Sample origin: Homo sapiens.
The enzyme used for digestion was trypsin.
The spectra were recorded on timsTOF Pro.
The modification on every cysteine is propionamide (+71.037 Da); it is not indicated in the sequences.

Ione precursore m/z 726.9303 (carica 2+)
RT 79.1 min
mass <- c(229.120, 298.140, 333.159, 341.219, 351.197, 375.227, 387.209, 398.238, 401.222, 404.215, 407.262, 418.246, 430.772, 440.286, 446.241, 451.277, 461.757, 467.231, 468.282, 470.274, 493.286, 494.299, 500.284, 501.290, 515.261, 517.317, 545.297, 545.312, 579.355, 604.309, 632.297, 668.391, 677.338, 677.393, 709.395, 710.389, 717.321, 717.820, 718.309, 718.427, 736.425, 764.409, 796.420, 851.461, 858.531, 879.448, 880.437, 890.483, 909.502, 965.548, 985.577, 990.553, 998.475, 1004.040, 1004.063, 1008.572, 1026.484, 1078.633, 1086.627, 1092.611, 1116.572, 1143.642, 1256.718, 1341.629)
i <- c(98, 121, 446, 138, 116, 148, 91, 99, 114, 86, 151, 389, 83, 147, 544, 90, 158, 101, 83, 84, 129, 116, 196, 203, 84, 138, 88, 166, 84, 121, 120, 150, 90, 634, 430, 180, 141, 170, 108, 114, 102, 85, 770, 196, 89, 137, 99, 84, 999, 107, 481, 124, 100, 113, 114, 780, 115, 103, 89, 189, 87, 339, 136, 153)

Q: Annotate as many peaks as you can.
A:
ion	m/z
y3	375.227
y8	985.577
y8++	493.286
y9	1086.627
y10	1143.642
y11	1256.718
y12++	677.393
b5	468.282
b9	965.548
b10	1078.633
y12-H2O++	668.391
a5	440.286
int(LCI)	401.222

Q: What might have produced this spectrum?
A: VPLGTPLCIIVEK
Confidence in the match: 0.99

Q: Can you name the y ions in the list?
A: y3, y8, y9, y10, y11 and y12.

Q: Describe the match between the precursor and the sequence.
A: Referenced to the computed m/z of 726.9284, the error is +2.7 ppm.

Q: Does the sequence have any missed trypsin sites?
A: Missed sites: 0.

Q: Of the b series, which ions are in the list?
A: b5, b9 and b10.